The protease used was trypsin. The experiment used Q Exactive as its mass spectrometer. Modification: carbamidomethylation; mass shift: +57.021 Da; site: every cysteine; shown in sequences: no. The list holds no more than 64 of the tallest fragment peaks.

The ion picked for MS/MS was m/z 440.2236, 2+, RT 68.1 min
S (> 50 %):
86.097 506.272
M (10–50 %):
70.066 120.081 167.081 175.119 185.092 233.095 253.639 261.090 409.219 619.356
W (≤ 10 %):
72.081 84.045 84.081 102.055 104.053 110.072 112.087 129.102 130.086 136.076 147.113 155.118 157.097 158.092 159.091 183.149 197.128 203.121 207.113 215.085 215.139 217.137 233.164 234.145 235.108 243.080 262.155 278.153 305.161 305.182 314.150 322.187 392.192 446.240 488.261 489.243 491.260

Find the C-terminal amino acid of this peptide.
It is arginine (R).

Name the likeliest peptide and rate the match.
EMLPSFR
Estimated confidence: 99%

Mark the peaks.
70.066 [Imm-P] | 84.045 [Imm-E-H2O] | 86.097 [Imm-L/I] | 102.055 [a1] | 104.053 [Imm-M] | 112.087 [Imm-R-NH3] | 120.081 [Imm-F] | 157.097 [internal PS-CO] | 158.092 [y1-NH3] | 167.081 [internal PS-H2O] | 175.119 [y1] | 185.092 [internal PS] | 207.113 [internal SF-CO] | 233.095 [a2] | 235.108 [internal SF] | 243.080 [b2-H2O] | 253.639 [y4 2+] | 261.090 [b2] | 305.161 [y2-NH3] | 322.187 [y2] | 392.192 [y3-NH3] | 409.219 [y3] | 488.261 [y4-H2O] | 489.243 [y4-NH3] | 506.272 [y4] | 619.356 [y5]